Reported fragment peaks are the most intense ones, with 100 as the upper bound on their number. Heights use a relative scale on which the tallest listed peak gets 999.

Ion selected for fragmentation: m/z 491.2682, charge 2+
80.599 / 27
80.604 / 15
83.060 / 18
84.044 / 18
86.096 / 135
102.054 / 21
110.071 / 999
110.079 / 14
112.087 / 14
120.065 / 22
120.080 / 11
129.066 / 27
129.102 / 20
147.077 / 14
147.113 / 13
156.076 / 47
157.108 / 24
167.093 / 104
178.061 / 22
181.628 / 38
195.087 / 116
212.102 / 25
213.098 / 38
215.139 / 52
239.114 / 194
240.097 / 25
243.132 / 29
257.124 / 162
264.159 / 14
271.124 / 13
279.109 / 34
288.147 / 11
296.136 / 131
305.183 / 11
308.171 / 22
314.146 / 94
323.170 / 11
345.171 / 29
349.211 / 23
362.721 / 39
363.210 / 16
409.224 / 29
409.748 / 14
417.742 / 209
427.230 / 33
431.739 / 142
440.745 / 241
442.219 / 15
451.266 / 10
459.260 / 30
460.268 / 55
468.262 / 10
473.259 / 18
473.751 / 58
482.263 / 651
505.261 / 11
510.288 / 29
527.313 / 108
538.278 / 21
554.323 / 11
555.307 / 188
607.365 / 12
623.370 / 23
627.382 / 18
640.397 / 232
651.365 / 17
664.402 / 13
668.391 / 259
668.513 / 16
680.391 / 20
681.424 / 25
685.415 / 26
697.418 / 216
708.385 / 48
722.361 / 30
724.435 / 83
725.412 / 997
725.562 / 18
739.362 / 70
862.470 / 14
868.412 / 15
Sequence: RMGPILGHT [near certain, 99%]
Modifications: none
Calculated mass: 980.5226 Da
Error: -0.7 ppm
Bonds covered: 7 of 8
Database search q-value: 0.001
Source protein: Large ribosomal subunit protein uL23cz/uL23cy (rpl23-A, P61845)
Protein positions: 61-69
Protein's organism: Arabidopsis thaliana
Termini: one end was not made by the enzyme
Order not fixed by the main ion series: R1-M2
Peak assignments:
- 86.096: immonium L/I
- 102.054: y1-18
- 110.071: immonium H
- 112.087: immonium R-17
- 120.065: y1
- 167.093: GH-28 internal
- 195.087: GH internal
- 239.114: y2-18
- 257.124: y2
- 271.124: b2-17
- 288.147: b2
- 296.136: y3-18
- 308.171: LGH internal
- 314.146: y3
- 345.171: b3
- 363.210: b7^2
- 427.230: y4
- 431.739: b8^2
- 442.219: b4
- 482.263: prec-18^2
- 527.313: a5
- 538.278: b5-17
- 555.307: b5
- 640.397: a6
- 651.365: b6-17
- 668.391: b6
- 697.418: a7
- 708.385: b7-17
- 725.412: b7
- 862.470: b8

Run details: The sample was prepared from Arabidopsis thaliana. The sample: genotype: DCS1 overexpression (YFP tag); treatment: immunoprecipitation bait DCS1 (YFP tag). Enzymatic digestion was performed using trypsin. Setup: Orbitrap Fusion, HCD.